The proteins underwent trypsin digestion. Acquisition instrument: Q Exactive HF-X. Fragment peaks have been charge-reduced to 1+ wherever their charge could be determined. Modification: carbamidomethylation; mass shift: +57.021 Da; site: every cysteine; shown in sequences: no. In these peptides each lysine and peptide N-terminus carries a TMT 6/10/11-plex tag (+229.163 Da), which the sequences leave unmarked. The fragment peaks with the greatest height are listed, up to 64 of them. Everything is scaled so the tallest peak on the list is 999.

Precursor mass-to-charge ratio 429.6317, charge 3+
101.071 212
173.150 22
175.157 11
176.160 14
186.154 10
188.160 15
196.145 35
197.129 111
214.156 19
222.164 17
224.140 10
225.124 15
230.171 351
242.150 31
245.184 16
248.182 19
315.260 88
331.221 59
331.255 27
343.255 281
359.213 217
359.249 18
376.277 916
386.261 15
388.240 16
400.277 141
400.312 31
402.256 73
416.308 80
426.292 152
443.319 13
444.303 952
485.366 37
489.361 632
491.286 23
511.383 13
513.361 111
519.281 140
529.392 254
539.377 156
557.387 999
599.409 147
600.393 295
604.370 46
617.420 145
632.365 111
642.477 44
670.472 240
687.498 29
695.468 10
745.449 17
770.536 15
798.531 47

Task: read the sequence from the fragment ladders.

For precursor m/z 429.6317 and charge 3+: neutral mass 1285.873 Da.

Reading from the C-terminal end, the y series starts at water plus a proton (19.018):
y1 376.277: +357.259 = K(+229.16)
y2 489.361: +113.084 = L/I
y3 617.420: +128.059 = Q
Whole peptide (MH+) minus the last y ion: 669.46 = an unresolved gap

b series, read from the N-terminus, beginning at a proton (1.007):
b1 343.255: +342.248 = L/I with the terminal +229.16
b2 444.303: +101.048 = T
b3 557.387: +113.084 = L/I
b4 670.472: +113.085 = L/I
b5 798.531: +128.059 = Q
Last b ion to MH+ minus water: 470.34 = maybe K(+229.16) + L/I; order not shown

The sequence assigned to this spectrum is LTLLQLK, and its computed mass is 1285.874 Da. The masses do not tell L from I, so that choice is not read from the ladders.

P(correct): 98%
Assigned peaks:
- y1, 376.277
- y2, 489.361
- y2^2, 245.184
- y3, 617.420
- b1, 343.255
- b2, 444.303
- b3, 557.387
- b4, 670.472
- b5, 798.531
- y1-NH3, 359.249
- y3-H2O, 599.409
- y3-NH3, 600.393
- b2-H2O, 426.292
- b3-H2O, 539.377
- a1, 315.260
- a2, 416.308
- a3, 529.392
- a4, 642.477
- a5, 770.536
- internal LQ-CO, 214.156
- internal LQ, 242.150
- imm Q, 101.071
- tag ion, 230.171